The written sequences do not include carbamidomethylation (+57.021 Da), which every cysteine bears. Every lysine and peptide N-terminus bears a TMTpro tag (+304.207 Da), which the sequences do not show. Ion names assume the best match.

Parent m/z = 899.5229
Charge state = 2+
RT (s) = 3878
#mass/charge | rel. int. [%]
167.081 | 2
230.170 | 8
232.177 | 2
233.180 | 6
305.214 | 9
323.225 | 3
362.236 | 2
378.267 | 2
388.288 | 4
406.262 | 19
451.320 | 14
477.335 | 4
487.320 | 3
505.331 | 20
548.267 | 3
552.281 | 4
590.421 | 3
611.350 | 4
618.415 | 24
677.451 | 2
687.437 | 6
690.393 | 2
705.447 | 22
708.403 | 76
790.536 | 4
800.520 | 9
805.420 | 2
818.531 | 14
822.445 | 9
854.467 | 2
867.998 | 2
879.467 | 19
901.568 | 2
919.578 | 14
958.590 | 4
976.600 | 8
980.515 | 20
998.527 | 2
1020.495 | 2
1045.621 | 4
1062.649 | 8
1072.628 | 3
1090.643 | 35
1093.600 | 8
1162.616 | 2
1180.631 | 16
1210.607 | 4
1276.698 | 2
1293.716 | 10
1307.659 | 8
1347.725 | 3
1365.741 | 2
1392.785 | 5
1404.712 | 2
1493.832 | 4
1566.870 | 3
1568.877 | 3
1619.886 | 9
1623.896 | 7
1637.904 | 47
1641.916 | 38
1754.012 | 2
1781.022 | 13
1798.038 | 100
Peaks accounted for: precursor (1798.038), y3 (708.403), b8 (1090.643), b3 (618.415), b4 (705.447), b2 (505.331), y6 (980.515), y5 (879.467), b1 (406.262), y8 (1180.631), b5 (818.531), y1 (451.320), b6 (919.578), y9 (1293.716), intact tag (305.214), b5-H2O (800.520), y4 (822.445), y7 (1093.600), b7 (976.600), a8 (1062.649), b4-H2O (687.437), y10 (1392.785), a2 (477.335), a5 (790.536), b7-H2O (958.590), y2 (611.350), b2-H2O (487.320), a3 (590.421), b8-H2O (1072.628), b10 (1347.725), b6-H2O (901.568), a1 (378.267), y9-NH3 (1276.698), y8-H2O (1162.616), a4 (677.451), y3-H2O (690.393), y4-NH3 (805.420)
Proposed peptide: TVLSLTGNPCK
Assignment confidence: 0.99
Monoisotopic mass: 1797.0316 Da
Error: -0.2 ppm
Backbone bonds with an ion: 10 of 10
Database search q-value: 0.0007
Cleavage: one end was not made by the enzyme

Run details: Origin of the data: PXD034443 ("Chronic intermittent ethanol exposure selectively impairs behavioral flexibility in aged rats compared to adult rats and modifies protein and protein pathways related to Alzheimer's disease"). Taxonomy: Rattus norvegicus. Recorded for this sample: material: hippocampus; time: aged (70 weeks old at start); tmt mix: ethanol gavage and water gavage rats; fraction: 18. Protease used: trypsin. These spectra were measured on Q Exactive HF.